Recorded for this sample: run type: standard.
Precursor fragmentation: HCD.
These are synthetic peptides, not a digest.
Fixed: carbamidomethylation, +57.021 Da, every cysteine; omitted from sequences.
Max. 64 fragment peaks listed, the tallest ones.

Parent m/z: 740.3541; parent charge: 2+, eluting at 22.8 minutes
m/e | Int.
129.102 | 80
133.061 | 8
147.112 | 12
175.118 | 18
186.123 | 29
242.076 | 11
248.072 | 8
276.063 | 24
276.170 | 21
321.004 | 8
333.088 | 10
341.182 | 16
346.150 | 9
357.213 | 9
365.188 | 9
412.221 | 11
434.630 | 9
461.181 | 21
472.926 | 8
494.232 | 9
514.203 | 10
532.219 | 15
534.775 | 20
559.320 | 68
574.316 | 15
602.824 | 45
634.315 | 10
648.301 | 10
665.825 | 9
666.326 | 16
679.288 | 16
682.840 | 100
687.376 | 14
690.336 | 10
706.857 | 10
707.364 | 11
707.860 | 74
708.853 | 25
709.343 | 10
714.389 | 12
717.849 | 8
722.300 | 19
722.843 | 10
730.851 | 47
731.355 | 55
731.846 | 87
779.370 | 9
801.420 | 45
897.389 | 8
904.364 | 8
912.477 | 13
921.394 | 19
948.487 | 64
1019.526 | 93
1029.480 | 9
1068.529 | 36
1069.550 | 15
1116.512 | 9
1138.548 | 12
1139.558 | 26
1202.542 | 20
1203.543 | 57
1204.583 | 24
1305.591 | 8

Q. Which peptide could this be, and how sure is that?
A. DCGKAFNQPSSLR
Conf.: secure, 99%

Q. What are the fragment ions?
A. {"175.118": "y1", "186.123": "internal GK", "248.072": "a2", "276.063": "b2", "333.088": "b3", "461.181": "b4", "514.203": "b5-H2O", "532.219": "b5", "559.320": "y5", "574.316": "y10++", "602.824": "y11++", "679.288": "b6", "682.840": "y12++", "687.376": "y6", "731.355": "p-H2O++", "731.846": "p-NH3++", "801.420": "y7", "904.364": "b8-NH3", "921.394": "b8", "948.487": "y8", "1019.526": "y9", "1305.591": "b12"}

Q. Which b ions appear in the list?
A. b2, b3, b4, b5, b6, b8 and b12.

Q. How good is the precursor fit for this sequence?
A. Error 0.0 ppm vs. calculated m/z 740.3541.

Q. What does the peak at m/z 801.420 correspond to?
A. m/z 801.420 is identified as y7, representing the last 7 residues (NQPSSLR), charge 1+.